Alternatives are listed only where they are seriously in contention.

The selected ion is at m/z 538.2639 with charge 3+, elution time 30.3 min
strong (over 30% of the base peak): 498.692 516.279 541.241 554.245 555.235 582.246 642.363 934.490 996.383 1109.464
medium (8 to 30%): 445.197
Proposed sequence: GSHYHPDSDLFLPK
Reliability: 90%
Elemental formula: C74H105N19O22; Mass error: +1.1 ppm; Matched intensity: 81%; Bond coverage: 4 of 13; Precursor neutral mass: 1611.770 Da; Stretches of unproven order: G1-H5, D7-D9, F11-K14
Fragment ions: [(934.490, "y8"), (516.279, "y9^2+"), (582.246, "b5"), (996.383, "b9"), (498.692, "b9^2+"), (1109.464, "b10"), (555.235, "b10^2+"), (554.245, "a5")]

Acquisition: The sample is from Arabidopsis thaliana. Conditions of this sample: strain: Col-0; time: 2.5 weeks growth; medium: soil, 16 hour photoperiod. Proteins were digested with trypsin. Measurements were performed with Q Exactive as the instrument.